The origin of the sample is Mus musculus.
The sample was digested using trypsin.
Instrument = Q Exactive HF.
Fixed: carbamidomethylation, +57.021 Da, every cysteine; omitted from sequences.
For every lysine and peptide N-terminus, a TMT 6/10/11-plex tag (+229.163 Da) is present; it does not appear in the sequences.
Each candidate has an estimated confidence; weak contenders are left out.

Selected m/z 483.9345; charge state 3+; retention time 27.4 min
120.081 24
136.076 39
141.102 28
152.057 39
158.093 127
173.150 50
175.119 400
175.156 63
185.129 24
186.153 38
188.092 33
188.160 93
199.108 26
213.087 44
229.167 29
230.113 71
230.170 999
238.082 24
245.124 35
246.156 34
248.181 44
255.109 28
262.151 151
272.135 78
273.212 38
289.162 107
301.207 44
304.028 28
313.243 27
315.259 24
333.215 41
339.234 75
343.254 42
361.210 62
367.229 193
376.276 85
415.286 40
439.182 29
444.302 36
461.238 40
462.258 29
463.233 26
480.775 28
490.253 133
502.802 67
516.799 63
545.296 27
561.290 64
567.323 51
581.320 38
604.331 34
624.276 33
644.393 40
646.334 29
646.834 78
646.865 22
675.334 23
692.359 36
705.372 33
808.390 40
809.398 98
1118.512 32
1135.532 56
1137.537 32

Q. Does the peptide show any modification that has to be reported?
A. No reportable modification.

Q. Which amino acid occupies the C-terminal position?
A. Arginine, R.

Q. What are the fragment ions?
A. 175.119: y1, 289.162: y2, 480.775: y6++, 545.296: y7++, 361.210: b1, 490.253: b2, 561.290: b3, 675.334: b4, 516.799: b5++, 581.320: b6++, 158.093: y1-NH3, 272.135: y2-NH3, 333.215: a1, 462.258: a2, 230.170: cleaved tag

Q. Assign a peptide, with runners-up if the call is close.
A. MEANKENR
Reliability: 0.99

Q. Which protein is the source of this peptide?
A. Stathmin (Stmn1, P54227), residues 105 to 112.

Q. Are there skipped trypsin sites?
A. 1, located after K5.

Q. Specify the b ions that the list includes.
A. b1, b2, b3, b4, b5 and b6.